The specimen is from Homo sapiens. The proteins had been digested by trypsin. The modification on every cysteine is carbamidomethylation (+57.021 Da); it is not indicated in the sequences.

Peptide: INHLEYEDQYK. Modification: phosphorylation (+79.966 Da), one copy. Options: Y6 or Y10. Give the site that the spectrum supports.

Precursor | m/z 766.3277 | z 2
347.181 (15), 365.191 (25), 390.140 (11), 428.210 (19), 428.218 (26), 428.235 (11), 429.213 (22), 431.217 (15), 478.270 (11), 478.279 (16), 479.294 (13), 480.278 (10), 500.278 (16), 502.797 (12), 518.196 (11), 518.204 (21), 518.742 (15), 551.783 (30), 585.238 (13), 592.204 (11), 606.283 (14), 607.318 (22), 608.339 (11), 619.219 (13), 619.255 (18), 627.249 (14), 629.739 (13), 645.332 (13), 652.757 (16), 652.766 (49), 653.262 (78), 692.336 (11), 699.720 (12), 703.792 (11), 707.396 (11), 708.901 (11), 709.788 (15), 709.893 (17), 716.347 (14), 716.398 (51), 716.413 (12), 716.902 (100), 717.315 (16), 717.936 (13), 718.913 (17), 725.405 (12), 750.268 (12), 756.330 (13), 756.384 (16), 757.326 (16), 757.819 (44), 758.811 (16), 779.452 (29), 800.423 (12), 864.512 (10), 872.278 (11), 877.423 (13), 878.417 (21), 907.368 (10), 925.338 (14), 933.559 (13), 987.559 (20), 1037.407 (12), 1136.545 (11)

Checked against y2+ at 390.140 and y3+ at 518.204: Y10 fits, no fit for Y6. The peptide is INHLEYEDQY(+79.97)K, with the modification on Y10.

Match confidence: strong
Matched peaks: 390.140 y2+, 518.204 y3+, 925.338 y6+, 652.766 y9++, 709.788 y10++, 365.191 b3+, 478.279 b4+, 607.318 b5+, 347.181 b3-H2O+, 757.326 parent-H2O++, 757.819 parent-NH3++, 653.262 y9++ 13C